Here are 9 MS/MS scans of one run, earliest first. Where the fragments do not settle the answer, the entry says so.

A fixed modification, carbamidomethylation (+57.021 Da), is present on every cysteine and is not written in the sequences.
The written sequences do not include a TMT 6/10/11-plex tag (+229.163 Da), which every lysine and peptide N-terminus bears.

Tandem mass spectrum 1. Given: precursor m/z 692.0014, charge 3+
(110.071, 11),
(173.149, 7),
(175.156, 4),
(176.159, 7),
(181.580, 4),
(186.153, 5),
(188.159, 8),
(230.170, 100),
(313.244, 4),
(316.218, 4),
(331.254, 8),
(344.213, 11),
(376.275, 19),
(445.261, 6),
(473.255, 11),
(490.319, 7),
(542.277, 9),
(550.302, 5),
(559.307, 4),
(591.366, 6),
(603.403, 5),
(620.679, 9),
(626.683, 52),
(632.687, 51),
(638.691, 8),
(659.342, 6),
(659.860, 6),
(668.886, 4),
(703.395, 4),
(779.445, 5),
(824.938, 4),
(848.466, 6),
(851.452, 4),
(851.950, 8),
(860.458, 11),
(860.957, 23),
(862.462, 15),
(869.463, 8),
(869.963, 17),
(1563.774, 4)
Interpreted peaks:
- 230.170: intact tag
- 316.218: a1
- 344.213: b1
- 376.275: y1
- 445.261: a2
- 473.255: b2
- 490.319: y2
- 542.277: b3-H3PO4
- 591.366: y3
- 659.342: parent-H3PO4+++
- 668.886: y8-H3PO4++
- 779.445: y5
- 848.466: y6-H3PO4
Sequence: NES(ph)MKS(ph)STTNK
Match confidence: 55%
Could also be: NES(ph)MKSS(ph)TTNK [25%]; NES(ph)MKSST(ph)TNK [20%]

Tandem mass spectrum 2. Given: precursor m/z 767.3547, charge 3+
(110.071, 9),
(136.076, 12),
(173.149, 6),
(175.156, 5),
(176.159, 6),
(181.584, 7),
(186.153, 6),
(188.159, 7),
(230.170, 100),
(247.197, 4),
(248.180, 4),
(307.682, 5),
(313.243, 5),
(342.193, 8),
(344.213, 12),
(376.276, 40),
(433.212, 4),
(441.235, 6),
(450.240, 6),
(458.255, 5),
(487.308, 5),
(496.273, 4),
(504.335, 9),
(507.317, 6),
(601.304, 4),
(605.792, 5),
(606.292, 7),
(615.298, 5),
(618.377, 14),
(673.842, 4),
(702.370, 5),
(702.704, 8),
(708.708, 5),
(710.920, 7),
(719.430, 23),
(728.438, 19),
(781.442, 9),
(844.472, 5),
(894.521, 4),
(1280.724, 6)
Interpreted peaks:
- 136.076: imm Y
- 230.170: intact tag
- 307.682: b3++
- 342.193: b4-H3PO4++
- 344.213: b1
- 376.276: y1
- 458.255: b2
- 487.308: y2-NH3
- 504.335: y2
- 618.377: y3
- 781.442: y4
- 894.521: y5
Sequence: NNRS(ph)NTNS(ph)ELYNQK
Match confidence: 60%
Could also be: NNRS(ph)NT(ph)NSELYNQK [35%]

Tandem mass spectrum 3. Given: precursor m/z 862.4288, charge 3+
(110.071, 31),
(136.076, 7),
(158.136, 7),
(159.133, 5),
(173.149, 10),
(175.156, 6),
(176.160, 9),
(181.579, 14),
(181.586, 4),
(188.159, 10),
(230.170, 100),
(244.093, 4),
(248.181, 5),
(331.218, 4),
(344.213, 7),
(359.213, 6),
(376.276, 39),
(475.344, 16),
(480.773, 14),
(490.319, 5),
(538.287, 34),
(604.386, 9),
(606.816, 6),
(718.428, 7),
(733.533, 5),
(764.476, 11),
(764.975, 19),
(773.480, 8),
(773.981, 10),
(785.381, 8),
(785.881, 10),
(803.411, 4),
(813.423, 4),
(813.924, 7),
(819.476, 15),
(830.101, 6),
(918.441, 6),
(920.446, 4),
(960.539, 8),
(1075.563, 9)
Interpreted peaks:
- 110.071: imm H
- 230.170: intact tag
- 244.093: internal NE
- 331.218: a1
- 359.213: b1
- 376.276: y1
- 475.344: y2
- 480.773: b4++
- 538.287: b5++
- 604.386: y3
- 606.816: b6++
- 718.428: y4
- 785.381: b10-H3PO4++
- 785.881: b10-H3PO4++ isotope
- 819.476: y5
- 960.539: b4
- 1075.563: b5
Sequence: EKEDDHSS(ph)SNVTNEVK
Match confidence: 35%
Could also be: EKEDDHS(ph)SSNVTNEVK [35%]; EKEDDHSSS(ph)NVTNEVK [30%]

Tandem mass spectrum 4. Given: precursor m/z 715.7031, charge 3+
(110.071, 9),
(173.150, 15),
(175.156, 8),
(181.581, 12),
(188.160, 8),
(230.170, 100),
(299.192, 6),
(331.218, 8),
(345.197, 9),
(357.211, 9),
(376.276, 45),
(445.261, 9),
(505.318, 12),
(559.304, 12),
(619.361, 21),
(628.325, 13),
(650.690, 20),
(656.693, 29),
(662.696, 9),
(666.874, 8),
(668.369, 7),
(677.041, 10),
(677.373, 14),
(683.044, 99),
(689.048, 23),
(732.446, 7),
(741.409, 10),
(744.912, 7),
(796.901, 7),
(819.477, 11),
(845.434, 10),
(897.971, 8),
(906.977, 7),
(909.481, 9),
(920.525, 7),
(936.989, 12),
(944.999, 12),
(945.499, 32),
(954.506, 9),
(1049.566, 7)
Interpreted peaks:
- 230.170: intact tag
- 331.218: b1
- 376.276: y1
- 445.261: b2
- 505.318: y2
- 559.304: b3
- 619.361: y3
- 628.325: b4-H3PO4
- 683.044: parent-H3PO4+++
- 732.446: y4
- 741.409: b5-H3PO4
- 744.912: y11-H3PO4++
- 819.477: y5
- 920.525: y6
- 1049.566: y7
Sequence: TNNS(ph)ITRETSLNEK
Match confidence: 90%
Could also be: TNNSIT(ph)RETSLNEK [5%]
Backbone bonds with an ion: 10 of 13

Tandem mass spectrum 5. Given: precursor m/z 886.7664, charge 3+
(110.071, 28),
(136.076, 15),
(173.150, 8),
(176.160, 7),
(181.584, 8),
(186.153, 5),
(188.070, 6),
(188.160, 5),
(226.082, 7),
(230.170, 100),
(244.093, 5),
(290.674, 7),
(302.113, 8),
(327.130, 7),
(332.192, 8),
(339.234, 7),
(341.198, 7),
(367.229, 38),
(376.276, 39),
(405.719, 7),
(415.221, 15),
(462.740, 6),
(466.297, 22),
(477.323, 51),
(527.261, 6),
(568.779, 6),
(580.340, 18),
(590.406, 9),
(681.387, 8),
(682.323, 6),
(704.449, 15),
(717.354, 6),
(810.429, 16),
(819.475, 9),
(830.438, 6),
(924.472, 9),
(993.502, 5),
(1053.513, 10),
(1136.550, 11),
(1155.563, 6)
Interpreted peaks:
- 110.071: imm H
- 136.076: imm Y
- 226.082: internal EN-H2O
- 230.170: intact tag
- 244.093: internal EN
- 290.674: b3++
- 332.192: b4-H2O++
- 339.234: a1
- 341.198: b4++
- 367.229: b1
- 376.276: y1
- 405.719: b5++
- 462.740: b6++
- 466.297: b2
- 477.323: y2
- 527.261: b7++
- 568.779: b8-H3PO4++
- 580.340: b3
- 590.406: y3
- 681.387: b4
- 704.449: y4
- 810.429: b5
- 819.475: y5
- 924.472: b6
- 1053.513: b7
- 1136.550: b8-H3PO4
Sequence: HVNTENET(ph)IQNSYDNITK
Match confidence: 85%
Could also be: HVNTENETIQNS(ph)YDNITK [10%]
Backbone bonds with an ion: 12 of 17

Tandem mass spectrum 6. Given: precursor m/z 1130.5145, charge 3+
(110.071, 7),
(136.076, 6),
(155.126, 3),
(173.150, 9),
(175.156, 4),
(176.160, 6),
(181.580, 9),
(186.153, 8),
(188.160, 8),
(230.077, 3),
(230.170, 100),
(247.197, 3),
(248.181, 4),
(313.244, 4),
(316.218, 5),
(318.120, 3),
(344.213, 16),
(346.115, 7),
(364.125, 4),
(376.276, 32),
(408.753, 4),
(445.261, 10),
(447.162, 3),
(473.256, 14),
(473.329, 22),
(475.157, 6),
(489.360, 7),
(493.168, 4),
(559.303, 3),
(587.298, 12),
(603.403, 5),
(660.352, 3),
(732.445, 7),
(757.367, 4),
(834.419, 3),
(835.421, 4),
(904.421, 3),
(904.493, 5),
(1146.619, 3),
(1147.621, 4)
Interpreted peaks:
- 136.076: imm Y
- 230.170: intact tag
- 316.218: a1
- 344.213: b1
- 376.276: y1
- 445.261: a2
- 473.256: b2
- 489.360: y2
- 559.303: a3
- 587.298: b3
- 603.403: y3
- 732.445: y4
- 757.367: b5-H2O
- 904.421: b6
- 904.493: y6
- 1146.619: y8
- 1147.621: y8 isotope
Sequence: NENTSEVNDY(ph)S(ph)KEDIEGDENLK
Match confidence: 65%
Could also be: NENTS(ph)EVNDYS(ph)KEDIEGDENLK [10%]; NENTS(ph)EVNDY(ph)SKEDIEGDENLK [5%]; NENT(ph)SEVNDYS(ph)KEDIEGDENLK [5%]; something else [15%]

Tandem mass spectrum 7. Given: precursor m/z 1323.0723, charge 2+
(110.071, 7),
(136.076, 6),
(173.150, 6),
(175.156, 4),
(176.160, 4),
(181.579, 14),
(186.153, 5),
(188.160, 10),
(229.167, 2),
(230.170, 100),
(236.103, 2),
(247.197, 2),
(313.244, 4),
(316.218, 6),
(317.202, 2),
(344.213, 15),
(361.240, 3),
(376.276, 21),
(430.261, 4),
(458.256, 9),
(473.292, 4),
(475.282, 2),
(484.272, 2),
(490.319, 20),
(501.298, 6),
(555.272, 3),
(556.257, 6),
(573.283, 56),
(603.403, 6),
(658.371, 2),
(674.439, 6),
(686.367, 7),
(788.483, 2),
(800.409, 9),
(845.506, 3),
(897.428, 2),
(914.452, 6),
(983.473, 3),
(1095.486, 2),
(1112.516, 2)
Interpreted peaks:
- 136.076: imm Y
- 230.170: intact tag
- 316.218: a1
- 344.213: b1
- 376.276: y1
- 430.261: a2
- 458.256: b2
- 473.292: y2-NH3
- 490.319: y2
- 555.272: b3-H2O
- 556.257: b3-NH3
- 573.283: b3
- 603.403: y3
- 658.371: a4
- 674.439: y4
- 686.367: b4
- 788.483: y5
- 800.409: b5
- 845.506: y6
- 897.428: b6-NH3
- 914.452: b6
- 983.473: b7-H3PO4
- 1112.516: b8-H3PO4
Sequence: NNDINNS(ph)EYES(ph)MGNAINK
Match confidence: 65%
Could also be: NNDINNS(ph)EY(ph)ESMGNAINK [20%]; NNDINNSEY(ph)ES(ph)MGNAINK [15%]

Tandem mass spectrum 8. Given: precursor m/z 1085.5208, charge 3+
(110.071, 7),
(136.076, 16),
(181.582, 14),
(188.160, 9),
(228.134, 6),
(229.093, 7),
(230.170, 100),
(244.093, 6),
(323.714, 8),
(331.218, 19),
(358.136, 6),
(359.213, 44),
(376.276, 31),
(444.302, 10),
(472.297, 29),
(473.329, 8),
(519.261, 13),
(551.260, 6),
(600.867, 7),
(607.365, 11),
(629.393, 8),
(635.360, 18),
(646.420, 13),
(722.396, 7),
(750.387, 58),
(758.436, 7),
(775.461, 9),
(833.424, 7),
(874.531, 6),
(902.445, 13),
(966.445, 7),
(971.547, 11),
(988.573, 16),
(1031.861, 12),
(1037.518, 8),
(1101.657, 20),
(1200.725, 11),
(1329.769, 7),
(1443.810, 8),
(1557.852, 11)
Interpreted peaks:
- 136.076: imm Y
- 228.134: internal NL
- 229.093: internal NN
- 230.170: intact tag
- 244.093: internal EN
- 323.714: y3++
- 331.218: a1
- 358.136: internal ENN
- 359.213: b1
- 376.276: y1
- 444.302: a2
- 472.297: b2
- 600.867: y8++
- 607.365: a3
- 629.393: y3-NH3
- 635.360: b3
- 646.420: y3
- 722.396: a4
- 750.387: b4
- 758.436: y4-NH3
- 775.461: y4
- 833.424: b5-CH4SO
- 874.531: y5
- 966.445: b6-H3PO4
- 971.547: y6-NH3
- 988.573: y6
- 1101.657: y7
- 1200.725: y8
- 1329.769: y9
- 1443.810: y10
- 1557.852: y11
Sequence: ELYDM(ox)S(ph)YENNLNNEVLNVENRK
Match confidence: 75%
Could also be: ELYDM(ox)SY(ph)ENNLNNEVLNVENRK [25%]

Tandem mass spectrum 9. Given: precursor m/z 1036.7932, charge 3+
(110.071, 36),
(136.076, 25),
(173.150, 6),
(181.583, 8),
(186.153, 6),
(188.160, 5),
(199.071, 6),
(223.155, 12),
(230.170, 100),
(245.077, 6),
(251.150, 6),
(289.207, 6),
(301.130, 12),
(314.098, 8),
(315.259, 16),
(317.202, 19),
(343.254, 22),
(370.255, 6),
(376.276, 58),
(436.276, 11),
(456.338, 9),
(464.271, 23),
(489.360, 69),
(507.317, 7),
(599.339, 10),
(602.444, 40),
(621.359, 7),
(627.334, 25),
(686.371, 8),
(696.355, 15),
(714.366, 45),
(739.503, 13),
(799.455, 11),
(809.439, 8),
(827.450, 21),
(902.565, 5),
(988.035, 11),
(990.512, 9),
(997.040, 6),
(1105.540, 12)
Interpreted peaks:
- 110.071: imm H
- 136.076: imm Y
- 223.155: internal HI-CO
- 230.170: intact tag
- 245.077: internal DE
- 251.150: internal HI
- 289.207: a1
- 301.130: internal YH
- 317.202: b1
- 370.255: y4++
- 376.276: y1
- 436.276: a2
- 464.271: b2
- 489.360: y2
- 599.339: a3
- 602.444: y3
- 627.334: b3
- 686.371: a4
- 696.355: b4-H2O
- 714.366: b4
- 739.503: y4
- 799.455: a5
- 809.439: b5-H2O
- 827.450: b5
- 902.565: y5
- 990.512: b6
- 1105.540: b7
Sequence: SFYSIYDDT(ph)DEDEDSDYHILK
Match confidence: 50%
Could also be: SFYSIYDDTDEDEDS(ph)DYHILK [45%]

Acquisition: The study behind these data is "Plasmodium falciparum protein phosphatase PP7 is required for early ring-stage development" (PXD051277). The origin of the sample is Plasmodium falciparum 3D7. Recorded for this sample: strain: 3D7 DiCre PP7-HA:loxP; material: schizonts (saponin-lysed parasite pellet); medium: RPMI 1640 with Albumax II in human erythrocytes; extract: SMOAC phosphopeptide enrichment, basic reversed-phase fractionation; tmt channels: vehicle (DMSO) vs rapamycin-induced PP7 disruption, 5 each; fraction: fraction 4. The proteins underwent trypsin digestion. Instrument: Orbitrap Eclipse; fragmentation: HCD.